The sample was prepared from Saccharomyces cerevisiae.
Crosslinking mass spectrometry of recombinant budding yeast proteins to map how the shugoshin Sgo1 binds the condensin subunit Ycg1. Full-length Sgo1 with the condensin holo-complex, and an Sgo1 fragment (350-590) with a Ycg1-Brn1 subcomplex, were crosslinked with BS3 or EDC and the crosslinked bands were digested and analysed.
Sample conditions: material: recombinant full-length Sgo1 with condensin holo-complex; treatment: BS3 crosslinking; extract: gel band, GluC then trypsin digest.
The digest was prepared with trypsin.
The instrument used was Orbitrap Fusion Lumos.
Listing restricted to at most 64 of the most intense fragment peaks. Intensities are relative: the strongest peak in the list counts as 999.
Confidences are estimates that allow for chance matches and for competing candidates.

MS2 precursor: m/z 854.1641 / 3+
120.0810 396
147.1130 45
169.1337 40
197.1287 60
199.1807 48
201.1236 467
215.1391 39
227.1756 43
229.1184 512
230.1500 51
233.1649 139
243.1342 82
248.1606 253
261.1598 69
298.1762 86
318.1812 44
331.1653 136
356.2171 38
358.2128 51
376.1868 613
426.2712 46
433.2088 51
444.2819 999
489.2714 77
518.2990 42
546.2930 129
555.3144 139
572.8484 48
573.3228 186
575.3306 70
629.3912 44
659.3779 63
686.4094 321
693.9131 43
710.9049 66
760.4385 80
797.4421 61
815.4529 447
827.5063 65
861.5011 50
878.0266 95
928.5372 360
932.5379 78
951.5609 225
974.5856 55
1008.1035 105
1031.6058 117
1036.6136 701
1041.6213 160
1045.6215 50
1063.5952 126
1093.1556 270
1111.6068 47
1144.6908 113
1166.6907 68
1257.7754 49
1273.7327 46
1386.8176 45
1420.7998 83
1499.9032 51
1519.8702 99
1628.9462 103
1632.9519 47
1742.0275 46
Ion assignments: 444.2819 y4; 1036.6136 y18++; 376.1868 b3; 229.1184 b2; 201.1236 a2; 815.4529 y7; 120.0810 imm. F; 928.5372 y8; 686.4094 y6; 1093.1556 y19++; 248.1606 y2; 951.5609 y16++; 573.3228 y5; 1041.6213 y9; 233.1649 int LF-CO; 555.3144 y5-H2O; 546.2930 b5; 1063.5952 b9; 1008.1035 y17++; 1519.8702 b13; 878.0266 y15++; 298.1762 int PVT; 1420.7998 b12; 243.1342 int LE; 760.4385 b13++; 489.2714 b4; 261.1598 int LF; 1166.6907 y20++; 710.9049 b12++; 827.5063 y14++; 659.3779 b6; 797.4421 y7-H2O; 197.1287 int PV; 230.1500 y2-H2O; 358.2128 int PLF; 199.1807 int LL-CO; 1632.9519 b14; 1273.7327 b11; 426.2712 y4-H2O; 147.1130 y1; 318.1812 int FIG; 227.1756 int LL; 518.2990 a5; 169.1337 int PV-CO; 215.1391 int LE-CO; 356.2171 int LLE
Best match: DLFIGLFTRPLFVLLEIEPVTK
Conf.: near certain
Calculated mass: 2559.4716 Da; Mass error: -0.5 ppm; Share of listed intensity explained: 87%; Bonds covered: 18 of 21; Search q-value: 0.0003; Protein match: Condensin complex subunit 1 (YCS4, Q06156); Residues: 190-211; Species: Saccharomyces cerevisiae; Measured neutral mass: 2559.470 Da